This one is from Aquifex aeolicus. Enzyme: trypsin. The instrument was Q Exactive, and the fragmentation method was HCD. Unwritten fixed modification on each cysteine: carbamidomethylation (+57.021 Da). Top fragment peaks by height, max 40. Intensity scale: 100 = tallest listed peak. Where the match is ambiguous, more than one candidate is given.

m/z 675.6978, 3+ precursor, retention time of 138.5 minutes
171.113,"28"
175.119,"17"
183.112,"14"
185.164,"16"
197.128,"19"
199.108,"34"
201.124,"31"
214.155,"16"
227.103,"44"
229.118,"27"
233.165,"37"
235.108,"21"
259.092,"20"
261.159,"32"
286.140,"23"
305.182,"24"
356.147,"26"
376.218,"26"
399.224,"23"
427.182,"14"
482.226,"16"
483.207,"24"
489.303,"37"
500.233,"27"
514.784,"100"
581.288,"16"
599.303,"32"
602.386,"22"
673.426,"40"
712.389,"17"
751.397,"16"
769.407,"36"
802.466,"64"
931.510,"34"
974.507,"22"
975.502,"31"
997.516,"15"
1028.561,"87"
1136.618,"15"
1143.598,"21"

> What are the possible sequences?
QIEEVLGLDPEEAILASAK, probability 99%

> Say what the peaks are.
int(LG) 171.113
int(PE-CO) 199.108
y2-NH3 201.124
a2 214.155
int(PE) 227.103
int(EV) 229.118
int(EE) 259.092
int(GLD) 286.140
y3 305.182
int(PEE) 356.147
y4 376.218
int(EVLG) 399.224
int(PEEA) 427.182
b4-H2O 482.226
b4-NH3 483.207
y5 489.303
b4 500.233
y10^2 514.784
b5-H2O 581.288
b5 599.303
y6 602.386
y7 673.426
b6 712.389
b7-H2O 751.397
b7 769.407
y8 802.466
y9 931.510
b9 997.516
y10 1028.561
y11 1143.598

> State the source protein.
Elongation factor 4 (lepA, O67618), residues 148 to 166.

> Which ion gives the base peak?
The peak at m/z 514.784 is the ion y10^2, which here means the last 10 residues (PEEAILASAK), charge 2+.

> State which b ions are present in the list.
b4, b5, b6, b7 and b9.